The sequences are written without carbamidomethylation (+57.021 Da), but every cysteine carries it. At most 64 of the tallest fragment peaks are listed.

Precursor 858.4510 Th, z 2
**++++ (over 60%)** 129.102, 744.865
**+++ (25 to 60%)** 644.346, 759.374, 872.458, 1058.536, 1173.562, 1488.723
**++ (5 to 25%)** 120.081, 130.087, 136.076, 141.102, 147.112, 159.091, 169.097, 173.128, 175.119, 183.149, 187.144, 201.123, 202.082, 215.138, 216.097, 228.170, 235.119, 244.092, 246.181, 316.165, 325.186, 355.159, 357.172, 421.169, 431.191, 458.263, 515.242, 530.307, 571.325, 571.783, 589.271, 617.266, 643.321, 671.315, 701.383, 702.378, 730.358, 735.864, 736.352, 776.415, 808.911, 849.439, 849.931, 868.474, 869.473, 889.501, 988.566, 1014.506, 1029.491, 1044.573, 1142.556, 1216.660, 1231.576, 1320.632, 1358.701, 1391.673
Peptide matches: {"VKPAFDWLDNGNALR": "firm"}
Modifications: none
Calculated monoisotopic mass: 1714.8791 Da
Matched intensity: 48%
Backbone bonds with an ion: 11 of 14
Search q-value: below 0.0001
Observed mass: 1714.887 Da
Residues the ladder does not order: G11-L14
Labelled peaks:
  744.865 y13^2+
  1488.723 y13
  1058.536 y9
  759.374 y7
  872.458 y8
  1173.562 y10
  644.346 y6
  169.097 int. PA
  431.191 int. PAFD
  1320.632 y11
  175.119 y1
  808.911 y14^2+
  1391.673 y12
  141.102 int. PA-CO
  120.081 imm F
  228.170 b2
  316.165 int. PAF
  736.352 y13-NH3^2+
  530.307 y5
  159.091 imm W
  735.864 y13-H2O^2+
  849.931 prec-NH3^2+
  849.439 prec-H2O^2+
  730.358 int. PAFDWL
Another precursor seems to contribute: TIPHSVEQHVDIPMVLSAETQLK (3+, m/z 858.12): y1 147.112, b2 215.138, y7 776.415, y8 889.501, y9 988.566, y11 1216.660

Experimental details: Organism: Nasonia vitripennis. The peptides result from digestion with trypsin. Mass spectrometer: Q Exactive HF.